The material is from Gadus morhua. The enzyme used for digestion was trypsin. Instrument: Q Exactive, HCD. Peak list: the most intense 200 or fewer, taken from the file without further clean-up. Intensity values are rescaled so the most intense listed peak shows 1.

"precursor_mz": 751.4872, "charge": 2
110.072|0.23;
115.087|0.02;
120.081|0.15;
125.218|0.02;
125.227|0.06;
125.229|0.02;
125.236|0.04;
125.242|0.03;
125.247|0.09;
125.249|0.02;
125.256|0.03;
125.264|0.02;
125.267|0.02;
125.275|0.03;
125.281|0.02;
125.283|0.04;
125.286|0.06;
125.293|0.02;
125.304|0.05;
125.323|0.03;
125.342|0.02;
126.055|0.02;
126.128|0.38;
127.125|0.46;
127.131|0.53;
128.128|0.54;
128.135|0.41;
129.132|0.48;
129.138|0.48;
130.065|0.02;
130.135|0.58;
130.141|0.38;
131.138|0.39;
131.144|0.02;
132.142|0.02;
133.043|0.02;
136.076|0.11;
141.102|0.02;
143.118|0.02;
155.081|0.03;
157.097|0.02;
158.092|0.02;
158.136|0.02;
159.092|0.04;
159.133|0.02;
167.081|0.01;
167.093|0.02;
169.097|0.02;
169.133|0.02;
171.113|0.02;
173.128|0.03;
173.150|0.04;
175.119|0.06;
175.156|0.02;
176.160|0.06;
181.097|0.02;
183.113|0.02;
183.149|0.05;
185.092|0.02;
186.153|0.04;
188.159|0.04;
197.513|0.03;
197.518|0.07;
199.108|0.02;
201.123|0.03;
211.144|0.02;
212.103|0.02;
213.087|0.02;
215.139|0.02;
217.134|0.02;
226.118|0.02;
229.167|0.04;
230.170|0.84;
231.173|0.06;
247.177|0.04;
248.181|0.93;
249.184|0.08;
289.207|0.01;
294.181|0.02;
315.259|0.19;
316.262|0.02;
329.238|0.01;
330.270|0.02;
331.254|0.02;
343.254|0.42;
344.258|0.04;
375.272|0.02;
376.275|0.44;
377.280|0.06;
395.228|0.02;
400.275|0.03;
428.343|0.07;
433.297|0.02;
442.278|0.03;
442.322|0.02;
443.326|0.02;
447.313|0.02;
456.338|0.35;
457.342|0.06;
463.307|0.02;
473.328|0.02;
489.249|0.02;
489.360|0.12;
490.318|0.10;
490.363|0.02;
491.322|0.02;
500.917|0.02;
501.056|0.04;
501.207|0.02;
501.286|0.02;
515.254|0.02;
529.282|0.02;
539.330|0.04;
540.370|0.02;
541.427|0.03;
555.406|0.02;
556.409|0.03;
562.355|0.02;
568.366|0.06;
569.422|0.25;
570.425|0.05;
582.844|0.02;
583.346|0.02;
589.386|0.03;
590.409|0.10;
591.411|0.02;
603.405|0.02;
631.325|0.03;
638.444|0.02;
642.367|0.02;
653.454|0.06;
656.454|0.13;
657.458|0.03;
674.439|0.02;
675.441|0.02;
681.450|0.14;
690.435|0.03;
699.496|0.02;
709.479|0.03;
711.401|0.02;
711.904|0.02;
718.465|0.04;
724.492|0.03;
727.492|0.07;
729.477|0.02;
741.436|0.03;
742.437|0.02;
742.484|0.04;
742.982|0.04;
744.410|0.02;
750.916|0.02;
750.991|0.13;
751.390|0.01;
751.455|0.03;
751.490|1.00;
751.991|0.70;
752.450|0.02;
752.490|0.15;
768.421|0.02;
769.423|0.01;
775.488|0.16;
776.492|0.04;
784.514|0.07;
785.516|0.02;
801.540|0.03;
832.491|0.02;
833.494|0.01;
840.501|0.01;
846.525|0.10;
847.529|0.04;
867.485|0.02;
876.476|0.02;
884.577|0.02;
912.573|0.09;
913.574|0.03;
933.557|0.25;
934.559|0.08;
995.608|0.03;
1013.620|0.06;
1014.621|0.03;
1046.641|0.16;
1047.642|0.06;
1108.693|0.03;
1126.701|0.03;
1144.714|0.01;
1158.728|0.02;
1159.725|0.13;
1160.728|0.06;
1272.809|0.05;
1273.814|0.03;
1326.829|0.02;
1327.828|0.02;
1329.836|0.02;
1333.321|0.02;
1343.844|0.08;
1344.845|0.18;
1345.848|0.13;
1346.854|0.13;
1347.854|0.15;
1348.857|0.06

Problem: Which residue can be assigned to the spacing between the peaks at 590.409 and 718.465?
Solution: gap=128.056; residue=glutamine (Q); residue mass=128.059

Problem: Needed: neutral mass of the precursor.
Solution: That works out to 1500.960 Da: (m/z − 1.00728) × 2.

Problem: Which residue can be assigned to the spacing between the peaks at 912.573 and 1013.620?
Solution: The two peaks differ by 101.047; this matches threonine (T), residue mass 101.048.

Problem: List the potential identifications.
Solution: [TMT6plex]-LLLSAGQTIK[TMT6plex] [confident]

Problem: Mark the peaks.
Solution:
reporter ion	126.13
reporter ion	127.13
reporter ion	127.13
reporter ion	128.13
reporter ion	128.14
reporter ion	129.13
reporter ion	129.14
reporter ion	130.14
reporter ion	130.14
reporter ion	131.14
reporter ion	131.14
reporter ion iso1	132.14
int(LS-CO)	173.13
int(LS-H2O)	183.11
int(LS)	201.12
int(TI)	215.14
cleaved tag	230.17
cleaved tag iso1	231.17
a(1)	315.26
a(1) iso1	316.26
b(1)	343.25
b(1) iso1	344.26
y(1)	376.28
y(1) iso1	377.28
a(2)	428.34
b(2)	456.34
b(2) iso1	457.34
y(2)	489.36
y(2) iso1	490.36
a(3)	541.43
b(3)	569.42
b(3) iso1	570.43
y(3)	590.41
y(3) iso1	591.41
b(4)-H2O	638.44
b(4)	656.45
b(4) iso1	657.46
a(5)	699.50
b(5)-H2O	709.48
y(4)	718.47
b(5)	727.49
prec-H2O++	742.48
prec-NH3++	742.98
prec++	751.49
prec++ iso1	751.99
prec++ iso2	752.49
y(5)	775.49
y(5) iso1	776.49
b(6)	784.51
b(6) iso1	785.52
y(6)	846.53
y(6) iso1	847.53
a(7)	884.58
b(7)	912.57
b(7) iso1	913.57
y(7)	933.56
y(7) iso1	934.56
b(8)-H2O	995.61
b(8)	1013.62
b(8) iso1	1014.62
y(8)	1046.64
y(8) iso1	1047.64
b(9)-H2O	1108.69
b(9)	1126.70
y(9)	1159.73
y(9) iso1	1160.73

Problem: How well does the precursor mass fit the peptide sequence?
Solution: The computed m/z is 751.4895; the error is therefore -3.1 ppm.

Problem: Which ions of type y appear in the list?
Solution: y1, y2, y3, y4, y5, y6, y7, y8 and y9.

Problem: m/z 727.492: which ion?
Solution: The peak at m/z 727.492 belongs to b(5), i.e. the first 5 residues (LLLSA), charge 1+.